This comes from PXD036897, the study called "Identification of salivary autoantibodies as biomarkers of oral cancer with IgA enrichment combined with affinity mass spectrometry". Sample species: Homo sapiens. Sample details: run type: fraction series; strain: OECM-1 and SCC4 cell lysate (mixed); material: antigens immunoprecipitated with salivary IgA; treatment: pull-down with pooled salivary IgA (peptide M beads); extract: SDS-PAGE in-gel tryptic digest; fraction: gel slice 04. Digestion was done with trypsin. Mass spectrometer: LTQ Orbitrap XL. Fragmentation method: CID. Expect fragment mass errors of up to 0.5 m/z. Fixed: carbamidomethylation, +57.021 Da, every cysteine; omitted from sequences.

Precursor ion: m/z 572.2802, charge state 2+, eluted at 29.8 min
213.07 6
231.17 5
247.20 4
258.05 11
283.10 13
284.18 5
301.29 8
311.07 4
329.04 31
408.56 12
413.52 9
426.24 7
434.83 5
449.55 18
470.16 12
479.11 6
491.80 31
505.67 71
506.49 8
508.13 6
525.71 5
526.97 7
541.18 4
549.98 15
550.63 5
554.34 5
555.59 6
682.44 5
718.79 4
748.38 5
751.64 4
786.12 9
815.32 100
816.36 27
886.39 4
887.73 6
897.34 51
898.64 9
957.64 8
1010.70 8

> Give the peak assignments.
  247.20 y2 +LD
  815.32 y7
  408.56 y7++
  886.39 y8 +A
  479.11 y9++ +A
  258.05 b3 +ADA
  329.04 b4 +A
  426.24 b5 +P
  541.18 b6 +D
  897.34 b9 +EKV
  505.67 b10++ +L
  470.16 y9-H2O++
  311.07 b4-H2O
  816.36 y7 isotope

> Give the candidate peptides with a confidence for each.
ADAAPDEKVLD
Certainty: confident

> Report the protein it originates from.
Polymeric immunoglobulin receptor (PIGR, P01833), residues 578 to 588.